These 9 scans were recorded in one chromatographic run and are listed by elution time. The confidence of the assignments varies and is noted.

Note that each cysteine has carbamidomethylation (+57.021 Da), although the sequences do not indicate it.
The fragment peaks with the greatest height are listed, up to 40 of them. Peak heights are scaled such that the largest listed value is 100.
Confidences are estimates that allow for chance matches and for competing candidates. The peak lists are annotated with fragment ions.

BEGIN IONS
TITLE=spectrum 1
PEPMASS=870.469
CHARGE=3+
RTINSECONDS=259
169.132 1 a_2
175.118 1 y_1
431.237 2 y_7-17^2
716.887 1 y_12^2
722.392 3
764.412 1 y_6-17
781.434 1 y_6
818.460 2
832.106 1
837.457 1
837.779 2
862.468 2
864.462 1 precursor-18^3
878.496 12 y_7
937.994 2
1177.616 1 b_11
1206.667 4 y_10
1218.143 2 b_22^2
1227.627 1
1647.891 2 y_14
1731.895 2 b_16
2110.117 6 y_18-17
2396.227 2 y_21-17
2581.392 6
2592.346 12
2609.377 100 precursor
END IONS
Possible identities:
- VPASQPRPESKPESQIPPQRPQR: strong, 90%
Bond coverage: 6 of 22

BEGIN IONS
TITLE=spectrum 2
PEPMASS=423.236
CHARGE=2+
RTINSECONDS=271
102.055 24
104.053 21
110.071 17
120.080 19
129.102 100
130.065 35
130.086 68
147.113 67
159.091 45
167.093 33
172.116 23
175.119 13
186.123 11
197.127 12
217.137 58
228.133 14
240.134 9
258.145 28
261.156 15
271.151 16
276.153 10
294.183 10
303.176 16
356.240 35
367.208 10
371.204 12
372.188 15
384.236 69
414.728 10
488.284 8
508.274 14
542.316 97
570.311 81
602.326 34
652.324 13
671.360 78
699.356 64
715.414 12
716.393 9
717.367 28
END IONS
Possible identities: no confident match

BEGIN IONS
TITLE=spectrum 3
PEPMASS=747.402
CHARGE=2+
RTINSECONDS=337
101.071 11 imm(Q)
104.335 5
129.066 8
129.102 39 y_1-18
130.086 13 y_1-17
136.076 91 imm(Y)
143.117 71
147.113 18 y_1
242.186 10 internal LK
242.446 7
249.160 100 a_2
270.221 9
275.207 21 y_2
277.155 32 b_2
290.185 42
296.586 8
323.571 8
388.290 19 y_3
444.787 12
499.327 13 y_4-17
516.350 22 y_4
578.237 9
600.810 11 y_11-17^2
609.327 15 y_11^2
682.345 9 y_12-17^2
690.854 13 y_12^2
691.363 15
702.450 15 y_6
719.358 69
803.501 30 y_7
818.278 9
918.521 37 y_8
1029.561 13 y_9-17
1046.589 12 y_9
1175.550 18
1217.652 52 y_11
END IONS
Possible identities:
- IYGNQDTSVQLKK: very strong, 99%
Bond coverage: 10 of 12

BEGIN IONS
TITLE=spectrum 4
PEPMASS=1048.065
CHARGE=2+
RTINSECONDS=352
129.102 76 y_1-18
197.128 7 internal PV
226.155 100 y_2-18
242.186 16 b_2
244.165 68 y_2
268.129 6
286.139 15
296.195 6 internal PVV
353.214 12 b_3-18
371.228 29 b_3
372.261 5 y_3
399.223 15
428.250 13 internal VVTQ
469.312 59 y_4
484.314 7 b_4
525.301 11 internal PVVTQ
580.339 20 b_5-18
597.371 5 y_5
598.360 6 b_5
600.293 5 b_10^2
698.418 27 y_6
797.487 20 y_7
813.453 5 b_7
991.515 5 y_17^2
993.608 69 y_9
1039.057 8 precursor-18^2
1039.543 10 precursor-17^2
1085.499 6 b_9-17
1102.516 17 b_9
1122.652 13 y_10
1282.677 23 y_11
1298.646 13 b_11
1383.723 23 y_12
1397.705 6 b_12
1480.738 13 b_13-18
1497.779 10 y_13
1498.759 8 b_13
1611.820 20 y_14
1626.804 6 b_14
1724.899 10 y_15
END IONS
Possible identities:
- IKELNNTCEPVVTQPKPK: very strong, 99%
Bond coverage: 16 of 17

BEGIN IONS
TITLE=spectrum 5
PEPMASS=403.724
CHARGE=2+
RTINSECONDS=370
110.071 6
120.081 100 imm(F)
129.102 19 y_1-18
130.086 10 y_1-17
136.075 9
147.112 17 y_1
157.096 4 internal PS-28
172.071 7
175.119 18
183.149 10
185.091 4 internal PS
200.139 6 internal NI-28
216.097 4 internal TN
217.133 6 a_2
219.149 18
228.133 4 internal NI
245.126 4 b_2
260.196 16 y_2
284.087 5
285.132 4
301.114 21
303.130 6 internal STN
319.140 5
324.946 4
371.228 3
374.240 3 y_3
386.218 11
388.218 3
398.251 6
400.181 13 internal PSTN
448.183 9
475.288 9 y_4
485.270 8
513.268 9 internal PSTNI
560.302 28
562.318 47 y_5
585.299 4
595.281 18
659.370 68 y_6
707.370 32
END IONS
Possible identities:
- FPSTNIK: very strong, 99%
Bond coverage: 6 of 6

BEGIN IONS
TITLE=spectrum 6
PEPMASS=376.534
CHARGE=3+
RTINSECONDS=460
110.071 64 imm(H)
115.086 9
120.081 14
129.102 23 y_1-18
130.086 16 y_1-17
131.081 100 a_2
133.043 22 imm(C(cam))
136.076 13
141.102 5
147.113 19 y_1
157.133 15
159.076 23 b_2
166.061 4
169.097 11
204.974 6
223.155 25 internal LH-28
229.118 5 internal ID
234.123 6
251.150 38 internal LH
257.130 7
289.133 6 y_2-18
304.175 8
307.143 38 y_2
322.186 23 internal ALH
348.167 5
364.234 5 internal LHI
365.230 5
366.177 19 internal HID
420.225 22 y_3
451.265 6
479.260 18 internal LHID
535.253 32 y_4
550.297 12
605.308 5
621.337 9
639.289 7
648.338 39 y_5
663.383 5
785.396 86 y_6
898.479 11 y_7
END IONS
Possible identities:
- SAALHIDLCK: very strong, 99%
Bond coverage: 8 of 9

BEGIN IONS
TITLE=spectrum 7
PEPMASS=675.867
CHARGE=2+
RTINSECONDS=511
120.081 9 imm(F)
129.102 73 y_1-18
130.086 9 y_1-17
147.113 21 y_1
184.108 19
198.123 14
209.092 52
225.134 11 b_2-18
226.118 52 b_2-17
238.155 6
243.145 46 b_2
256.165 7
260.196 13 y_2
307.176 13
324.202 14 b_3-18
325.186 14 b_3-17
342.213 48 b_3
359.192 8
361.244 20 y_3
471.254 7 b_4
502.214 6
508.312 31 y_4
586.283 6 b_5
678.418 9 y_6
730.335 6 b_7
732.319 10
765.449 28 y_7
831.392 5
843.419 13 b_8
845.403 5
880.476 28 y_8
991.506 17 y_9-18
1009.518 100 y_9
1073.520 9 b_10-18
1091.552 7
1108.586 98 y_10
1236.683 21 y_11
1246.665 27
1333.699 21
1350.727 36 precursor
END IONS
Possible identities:
- NKVEDSGIFTIK: very strong, 99%
Bond coverage: 11 of 11

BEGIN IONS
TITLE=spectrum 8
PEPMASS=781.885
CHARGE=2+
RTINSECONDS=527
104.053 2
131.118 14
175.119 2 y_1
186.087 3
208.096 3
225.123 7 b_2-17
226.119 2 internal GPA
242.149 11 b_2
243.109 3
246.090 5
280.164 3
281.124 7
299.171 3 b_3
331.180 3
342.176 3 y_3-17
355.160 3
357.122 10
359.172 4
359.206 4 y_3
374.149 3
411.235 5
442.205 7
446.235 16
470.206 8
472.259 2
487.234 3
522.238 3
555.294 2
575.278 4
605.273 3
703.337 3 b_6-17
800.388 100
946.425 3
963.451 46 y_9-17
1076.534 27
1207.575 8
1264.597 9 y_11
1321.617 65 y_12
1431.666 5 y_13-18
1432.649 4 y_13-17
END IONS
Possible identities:
- LQGHFHCVGPASPR: weak, 40%

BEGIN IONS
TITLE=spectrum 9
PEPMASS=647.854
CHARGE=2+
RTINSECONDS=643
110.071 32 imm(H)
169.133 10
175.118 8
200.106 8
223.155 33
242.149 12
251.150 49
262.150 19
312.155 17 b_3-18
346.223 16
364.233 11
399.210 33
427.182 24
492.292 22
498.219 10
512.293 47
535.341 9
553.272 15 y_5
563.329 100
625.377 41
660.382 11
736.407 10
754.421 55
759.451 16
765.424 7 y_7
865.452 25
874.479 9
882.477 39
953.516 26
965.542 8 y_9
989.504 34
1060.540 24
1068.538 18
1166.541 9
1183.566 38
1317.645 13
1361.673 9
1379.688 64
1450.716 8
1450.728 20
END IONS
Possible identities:
- DTLSILVPHGDK: moderate, 70%

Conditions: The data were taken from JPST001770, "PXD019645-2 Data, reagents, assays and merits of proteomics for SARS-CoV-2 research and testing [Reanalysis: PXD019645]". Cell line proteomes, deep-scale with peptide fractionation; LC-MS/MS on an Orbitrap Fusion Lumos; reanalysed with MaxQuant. The digest was prepared with trypsin. The measurements were made on Orbitrap Fusion Lumos.